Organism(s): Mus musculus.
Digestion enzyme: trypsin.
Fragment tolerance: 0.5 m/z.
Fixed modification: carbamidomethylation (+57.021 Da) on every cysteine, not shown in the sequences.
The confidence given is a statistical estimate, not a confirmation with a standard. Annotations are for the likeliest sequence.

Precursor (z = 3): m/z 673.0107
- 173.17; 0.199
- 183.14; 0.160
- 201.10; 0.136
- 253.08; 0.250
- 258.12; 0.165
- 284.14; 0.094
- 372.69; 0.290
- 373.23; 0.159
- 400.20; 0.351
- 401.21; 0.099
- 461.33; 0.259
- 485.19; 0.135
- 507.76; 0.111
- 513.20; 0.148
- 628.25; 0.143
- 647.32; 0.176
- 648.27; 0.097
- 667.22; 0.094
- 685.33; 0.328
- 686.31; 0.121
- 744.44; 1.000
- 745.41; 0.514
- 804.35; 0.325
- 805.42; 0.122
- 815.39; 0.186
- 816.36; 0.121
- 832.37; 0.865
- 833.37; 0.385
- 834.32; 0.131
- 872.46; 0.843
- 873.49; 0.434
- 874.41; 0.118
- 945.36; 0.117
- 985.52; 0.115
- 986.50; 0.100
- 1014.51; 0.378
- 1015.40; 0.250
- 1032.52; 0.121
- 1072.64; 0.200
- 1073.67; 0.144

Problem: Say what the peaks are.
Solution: y7 = 744.44; b7 = 832.37; y9 = 872.46; y7 iso1 = 745.41; y9 iso1 = 873.49; b7 iso1 = 833.37; b9-H2O = 1014.51; b3 = 400.20; b6 = 685.33; a7 = 804.35; y7^2 = 372.69; y5 = 461.33; b9-H2O iso1 = 1015.40; b2 = 253.08; y11 = 1072.64; y8 = 815.39; y6 = 647.32; b4 = 513.20; y11 iso1 = 1073.67; b5 = 628.25; y8 iso1 = 816.36; b6 iso1 = 686.31; b9 = 1032.52; b8 = 945.36; y10 = 985.52; b9-H2O^2 = 507.76; b3 iso1 = 401.21; y6 iso1 = 648.27

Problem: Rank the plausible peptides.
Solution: DHFIDGFISLGAPWGGSIK
Est. probability: 0.99